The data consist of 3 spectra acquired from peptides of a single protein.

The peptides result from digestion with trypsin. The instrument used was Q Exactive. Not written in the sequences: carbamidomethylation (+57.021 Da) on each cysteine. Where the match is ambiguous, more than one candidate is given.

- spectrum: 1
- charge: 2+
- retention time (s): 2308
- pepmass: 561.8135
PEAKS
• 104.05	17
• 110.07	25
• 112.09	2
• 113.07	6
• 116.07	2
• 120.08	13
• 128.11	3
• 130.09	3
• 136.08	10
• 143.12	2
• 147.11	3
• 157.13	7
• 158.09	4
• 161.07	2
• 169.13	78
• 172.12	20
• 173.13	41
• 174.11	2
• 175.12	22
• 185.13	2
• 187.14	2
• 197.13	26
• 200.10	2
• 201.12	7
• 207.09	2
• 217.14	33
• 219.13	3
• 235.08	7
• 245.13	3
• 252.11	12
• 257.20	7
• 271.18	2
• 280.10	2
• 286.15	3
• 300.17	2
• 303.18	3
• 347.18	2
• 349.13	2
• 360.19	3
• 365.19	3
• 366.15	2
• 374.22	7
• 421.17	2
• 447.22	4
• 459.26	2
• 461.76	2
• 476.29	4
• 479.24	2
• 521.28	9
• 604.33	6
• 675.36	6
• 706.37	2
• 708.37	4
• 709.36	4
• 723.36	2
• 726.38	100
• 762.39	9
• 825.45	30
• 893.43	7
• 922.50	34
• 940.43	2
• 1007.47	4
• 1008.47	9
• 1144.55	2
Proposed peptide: SIPVYSSTIR
Est. probability: 99%
Next best: none close
Interpreted peaks:
112.09 R-NH3 immonium
136.08 Y immonium
158.09 y(1)-NH3+
169.13 internal-PV-CO
173.13 a(2)+
175.12 y(1)+
197.13 internal-PV
201.12 b(2)+
271.18 y(2)-NH3+
360.19 internal-PVY
447.22 internal-PVYS
459.26 y(4)-NH3+
461.76 y(8)++
476.29 y(4)+
708.37 y(6)-H2O+
709.36 y(6)-NH3+
726.38 y(6)+
825.45 y(7)+
922.50 y(8)+

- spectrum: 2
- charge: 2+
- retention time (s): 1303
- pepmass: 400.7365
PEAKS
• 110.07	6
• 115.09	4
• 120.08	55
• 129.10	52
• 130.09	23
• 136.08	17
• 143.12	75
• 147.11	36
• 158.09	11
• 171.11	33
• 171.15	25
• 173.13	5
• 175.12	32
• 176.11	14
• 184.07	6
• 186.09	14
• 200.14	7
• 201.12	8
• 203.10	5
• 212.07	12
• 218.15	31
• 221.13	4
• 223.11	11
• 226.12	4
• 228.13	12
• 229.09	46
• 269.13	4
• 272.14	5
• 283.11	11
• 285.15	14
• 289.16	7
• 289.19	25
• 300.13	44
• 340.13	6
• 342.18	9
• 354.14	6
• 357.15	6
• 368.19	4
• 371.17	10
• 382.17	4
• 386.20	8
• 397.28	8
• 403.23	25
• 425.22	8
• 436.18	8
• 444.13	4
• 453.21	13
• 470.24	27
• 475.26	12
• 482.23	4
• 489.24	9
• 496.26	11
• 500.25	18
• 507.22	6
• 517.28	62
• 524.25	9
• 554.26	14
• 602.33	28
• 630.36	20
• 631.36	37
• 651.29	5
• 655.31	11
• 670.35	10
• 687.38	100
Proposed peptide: LGINNAAK
Est. probability: 99%
Next best: none close
Interpreted peaks:
129.10 y(1)-H2O+
130.09 y(1)-NH3+
143.12 a(2)+
147.11 y(1)+
158.09 internal-NA-CO
171.11 b(2)+
186.09 internal-NA
200.14 y(2)-H2O+
201.12 y(2)-NH3+
218.15 y(2)+
228.13 internal-IN
229.09 internal-NN
285.15 internal-GIN
289.19 y(3)+
300.13 internal-NNA
342.18 internal-INN
371.17 internal-NNAA
386.20 y(4)-NH3+
403.23 y(4)+
500.25 y(5)-NH3+
517.28 y(5)+
630.36 y(6)+
670.35 y(7)-NH3+
687.38 y(7)+

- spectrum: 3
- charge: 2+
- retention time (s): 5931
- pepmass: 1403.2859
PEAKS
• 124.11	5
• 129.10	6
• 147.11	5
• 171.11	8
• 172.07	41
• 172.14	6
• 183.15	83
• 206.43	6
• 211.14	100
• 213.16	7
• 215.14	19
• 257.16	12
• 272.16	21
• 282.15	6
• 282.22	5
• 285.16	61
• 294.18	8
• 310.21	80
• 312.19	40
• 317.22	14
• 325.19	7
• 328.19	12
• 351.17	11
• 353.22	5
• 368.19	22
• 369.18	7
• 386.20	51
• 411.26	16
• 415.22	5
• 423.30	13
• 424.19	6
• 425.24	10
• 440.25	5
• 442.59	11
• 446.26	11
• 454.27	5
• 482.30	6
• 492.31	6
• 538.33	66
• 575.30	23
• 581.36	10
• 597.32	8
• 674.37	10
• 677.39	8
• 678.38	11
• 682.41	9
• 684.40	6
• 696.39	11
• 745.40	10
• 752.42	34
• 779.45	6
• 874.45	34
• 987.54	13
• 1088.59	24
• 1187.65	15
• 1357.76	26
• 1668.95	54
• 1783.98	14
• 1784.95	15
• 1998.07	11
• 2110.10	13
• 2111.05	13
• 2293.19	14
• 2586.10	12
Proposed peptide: NGLTPIVLDVDPLTGLVTLEAVEEGIK
Est. probability: 99%
Next best: none close
Interpreted peaks:
129.10 y(1)-H2O+
147.11 y(1)+
172.07 b(2)+
257.16 a(3)+
272.16 internal-GLT
285.16 b(3)+
294.18 internal-LTP-H2O
310.21 internal-PIV
312.19 internal-LTP
317.22 y(3)+
328.19 internal-VLD
368.19 b(4)-H2O+
369.18 b(4)-NH3+
386.20 b(4)+
411.26 internal-TPIV
423.30 internal-PIVL
425.24 internal-VDPL
446.26 y(4)+
482.30 internal-PLTGL
538.33 internal-PIVLD
575.30 y(5)+
674.37 y(6)+
677.39 b(7)-H2O+
678.38 b(7)-NH3+
874.45 y(8)+
987.54 y(9)+
1088.59 y(10)+
1187.65 y(11)+
1357.76 y(13)+
1668.95 y(16)+
1783.98 y(17)+
1998.07 y(19)+

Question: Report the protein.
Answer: DegT/DnrJ/EryC1/StrS aminotransferase (HMPREF9195_01883, A0AA87NLL1, Treponema medium).

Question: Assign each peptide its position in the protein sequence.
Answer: SIPVYSSTIR (2-11), NGLTPIVLDVDPLTGLVTLEAVEEGIK (91-117), LGINNAAK (324-331).

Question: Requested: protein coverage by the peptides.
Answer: That is 45 of 340 residues, so 13%.